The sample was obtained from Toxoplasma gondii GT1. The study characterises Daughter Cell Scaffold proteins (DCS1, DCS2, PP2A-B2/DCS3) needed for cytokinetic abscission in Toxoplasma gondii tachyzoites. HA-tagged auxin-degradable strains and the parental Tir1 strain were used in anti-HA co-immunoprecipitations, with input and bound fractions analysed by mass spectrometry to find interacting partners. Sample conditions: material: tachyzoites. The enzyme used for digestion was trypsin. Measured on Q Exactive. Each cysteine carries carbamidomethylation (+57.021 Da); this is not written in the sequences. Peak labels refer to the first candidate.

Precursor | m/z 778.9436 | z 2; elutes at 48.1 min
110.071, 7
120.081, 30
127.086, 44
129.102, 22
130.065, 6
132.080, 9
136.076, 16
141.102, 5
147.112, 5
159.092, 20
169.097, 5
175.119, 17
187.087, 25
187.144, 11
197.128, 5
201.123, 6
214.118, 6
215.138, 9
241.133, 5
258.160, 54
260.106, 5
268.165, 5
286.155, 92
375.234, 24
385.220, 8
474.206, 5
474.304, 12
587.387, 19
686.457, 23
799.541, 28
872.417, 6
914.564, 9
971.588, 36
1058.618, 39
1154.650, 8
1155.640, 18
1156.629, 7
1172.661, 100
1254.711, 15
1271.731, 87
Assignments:
175.12  y1 +R
375.23  y3 +SL
474.30  y4 +V
587.39  y5 +L
686.46  y6 +V
799.54  y7 +I
914.56  y8 +D
971.59  y9 +G
1058.62  y10 +S
1172.66  y11 +N
1271.73  y12 +V
286.16  b2 +VW
385.22  b3 +V
1154.65  y11-18
1155.64  y11-17
1254.71  y12-17
258.16  a2
201.12  internal-SL
214.12  internal-VN
159.09  W immonium
Best hit: VWVNSGDIVLVSLR
ID confidence: almost certain, 99%
PTMs: none
Precursor mass error: +0.3 ppm
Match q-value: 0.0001
Protein match: Eukaryotic translation initiation factor 4C (TGGT1_262720, A0A125YPW3)